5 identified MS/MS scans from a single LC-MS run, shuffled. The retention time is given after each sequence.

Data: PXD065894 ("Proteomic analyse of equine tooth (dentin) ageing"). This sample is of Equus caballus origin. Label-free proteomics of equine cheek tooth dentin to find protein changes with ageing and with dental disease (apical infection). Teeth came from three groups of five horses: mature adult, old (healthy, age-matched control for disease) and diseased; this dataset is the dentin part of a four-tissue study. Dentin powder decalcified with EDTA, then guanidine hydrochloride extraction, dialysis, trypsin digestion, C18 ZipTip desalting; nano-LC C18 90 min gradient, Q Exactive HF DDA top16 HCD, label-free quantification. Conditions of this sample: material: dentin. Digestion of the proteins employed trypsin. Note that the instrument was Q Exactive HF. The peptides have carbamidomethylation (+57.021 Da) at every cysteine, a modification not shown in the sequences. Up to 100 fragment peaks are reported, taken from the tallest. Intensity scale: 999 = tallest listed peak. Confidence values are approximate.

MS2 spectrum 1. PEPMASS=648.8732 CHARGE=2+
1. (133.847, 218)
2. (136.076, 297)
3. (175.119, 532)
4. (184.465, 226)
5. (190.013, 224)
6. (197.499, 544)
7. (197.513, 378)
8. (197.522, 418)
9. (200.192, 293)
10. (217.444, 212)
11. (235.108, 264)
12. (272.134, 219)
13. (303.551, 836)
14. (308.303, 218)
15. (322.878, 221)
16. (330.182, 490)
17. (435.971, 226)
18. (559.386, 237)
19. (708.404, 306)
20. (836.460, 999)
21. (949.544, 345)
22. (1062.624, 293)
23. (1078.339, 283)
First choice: FSLLQTLATFR - confident, 99%
Fragment ions:
836.460,y7
175.119,y1
330.182,b3-H2O
949.544,y8
708.404,y6
1062.624,y9
235.108,b2
tR = 76.9 min

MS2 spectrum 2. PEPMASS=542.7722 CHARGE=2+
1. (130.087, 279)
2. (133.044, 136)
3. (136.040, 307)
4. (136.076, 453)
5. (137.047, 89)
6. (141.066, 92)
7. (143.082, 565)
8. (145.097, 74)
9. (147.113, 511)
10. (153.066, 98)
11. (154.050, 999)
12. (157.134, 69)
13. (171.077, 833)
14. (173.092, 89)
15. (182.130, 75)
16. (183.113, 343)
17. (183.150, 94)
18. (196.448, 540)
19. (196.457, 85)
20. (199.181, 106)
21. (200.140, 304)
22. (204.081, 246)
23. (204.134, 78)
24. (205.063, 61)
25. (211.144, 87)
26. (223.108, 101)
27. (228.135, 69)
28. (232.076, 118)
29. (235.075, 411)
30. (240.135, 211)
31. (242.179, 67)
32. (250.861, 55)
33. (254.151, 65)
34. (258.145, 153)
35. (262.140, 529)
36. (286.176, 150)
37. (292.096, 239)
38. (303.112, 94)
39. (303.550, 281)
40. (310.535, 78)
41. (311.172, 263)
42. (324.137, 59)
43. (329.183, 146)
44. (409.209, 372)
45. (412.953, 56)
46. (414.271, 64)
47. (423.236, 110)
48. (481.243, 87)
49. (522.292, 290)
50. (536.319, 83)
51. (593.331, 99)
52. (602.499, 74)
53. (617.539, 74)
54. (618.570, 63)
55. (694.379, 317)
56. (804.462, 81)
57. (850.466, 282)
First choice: SM(+15.99)GVTALFDK - confident, 99%
Fragment ions:
171.077,b2-CH4SO
262.140,y2
147.113,y1
235.075,b2
409.209,y3
694.379,y6
522.292,y4
850.466,y8
130.087,y1-NH3
292.096,b3
240.135,int GVT-H2O
258.145,int GVT
286.176,int TAL
329.183,int GVTA
593.331,y5
tR = 47.3 min

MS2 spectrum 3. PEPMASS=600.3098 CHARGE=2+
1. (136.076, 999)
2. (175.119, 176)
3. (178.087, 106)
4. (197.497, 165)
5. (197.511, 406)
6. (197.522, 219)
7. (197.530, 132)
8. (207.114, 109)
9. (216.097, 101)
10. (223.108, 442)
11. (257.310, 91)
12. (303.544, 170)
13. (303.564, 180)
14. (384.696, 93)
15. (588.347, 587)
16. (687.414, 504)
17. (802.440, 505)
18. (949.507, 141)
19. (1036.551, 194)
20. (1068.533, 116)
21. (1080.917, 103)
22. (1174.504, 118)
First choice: YSFDVTNVVR - confident, 99%
Fragment ions:
136.076,imm. Y
588.347,y5
802.440,y7
687.414,y6
223.108,a2
1036.551,y9
175.119,y1
949.507,y8
216.097,int TN
tR = 54.0 min

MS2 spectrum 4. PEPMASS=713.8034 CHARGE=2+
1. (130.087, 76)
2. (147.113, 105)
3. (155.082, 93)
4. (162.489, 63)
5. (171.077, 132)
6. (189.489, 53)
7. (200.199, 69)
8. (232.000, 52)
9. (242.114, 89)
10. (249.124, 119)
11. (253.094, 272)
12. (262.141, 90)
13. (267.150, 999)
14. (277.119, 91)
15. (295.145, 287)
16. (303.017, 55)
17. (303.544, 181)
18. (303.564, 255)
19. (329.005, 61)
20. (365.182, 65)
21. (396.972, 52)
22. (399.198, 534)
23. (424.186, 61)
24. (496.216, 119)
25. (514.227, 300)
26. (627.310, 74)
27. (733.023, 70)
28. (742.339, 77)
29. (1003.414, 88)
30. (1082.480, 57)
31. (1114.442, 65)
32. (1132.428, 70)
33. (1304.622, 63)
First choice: FFETCDLDHDK - confident, 99%
Fragment ions:
267.150,a2
399.198,y3
514.227,y4
295.145,b2
253.094,int DH
249.124,int FE-CO
496.216,y4-H2O
147.113,y1
277.119,int FE
262.141,y2
1003.414,y8
742.339,y6
130.087,y1-NH3
627.310,y5
1114.442,y9-H2O
424.186,b3
tR = 38.8 min

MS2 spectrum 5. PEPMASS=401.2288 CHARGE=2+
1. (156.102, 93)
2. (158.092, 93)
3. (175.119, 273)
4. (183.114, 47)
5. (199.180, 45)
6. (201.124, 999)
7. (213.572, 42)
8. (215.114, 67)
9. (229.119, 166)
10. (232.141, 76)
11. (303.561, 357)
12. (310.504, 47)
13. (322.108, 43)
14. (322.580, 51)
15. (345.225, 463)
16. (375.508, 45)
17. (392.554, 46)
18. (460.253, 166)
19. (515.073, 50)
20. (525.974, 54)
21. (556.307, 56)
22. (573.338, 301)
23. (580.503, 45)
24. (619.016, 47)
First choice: DLLDIGR - confident, 99%
Fragment ions:
201.124,a2
345.225,y3
573.338,y5
175.119,y1
229.119,b2
460.253,y4
158.092,y1-NH3
232.141,y2
215.114,y2-NH3
556.307,y5-NH3
tR = 54.1 min